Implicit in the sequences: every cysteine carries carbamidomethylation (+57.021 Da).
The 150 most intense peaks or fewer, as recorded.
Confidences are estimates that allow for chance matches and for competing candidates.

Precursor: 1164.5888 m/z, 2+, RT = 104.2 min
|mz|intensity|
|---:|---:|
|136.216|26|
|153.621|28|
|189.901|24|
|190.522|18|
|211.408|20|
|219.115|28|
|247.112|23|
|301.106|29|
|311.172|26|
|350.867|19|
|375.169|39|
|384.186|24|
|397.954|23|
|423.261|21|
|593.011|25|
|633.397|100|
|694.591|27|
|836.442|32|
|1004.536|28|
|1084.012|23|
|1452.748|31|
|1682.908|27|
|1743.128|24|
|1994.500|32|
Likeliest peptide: M(+15.99)VQQGAFVYGNIGNEAPLYIK, probability 90%
Modified residues: oxidation on M1
Calculated monoisotopic mass: 2327.1620 Da
Matched intensity: 38%
Cleavages seen: 5 of 20
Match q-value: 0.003
Peak identities: 423.261 is y(3) | 633.397 is y(5) | 1004.536 is y(9) | 247.112 is b(2) | 375.169 is b(3) | 311.172 is b(3)-CH4SO | 219.115 is a(2)

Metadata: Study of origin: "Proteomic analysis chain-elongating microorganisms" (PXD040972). Cell pellets lysed by bead beating in TEAB/NaDOC/B-PER, TCA precipitation, reduction, alkylation, trypsin digestion, HLB SPE; nanoLC C18 (EASY-nLC 1200) with Q Exactive Plus Orbitrap, DDA top 10, label-free quantification. Sample details: organism: Clostridium kluyveri-dominated enrichment culture; material: cell pellet; medium: mineral medium. Digestion protease: trypsin. Ions fragmented via HCD.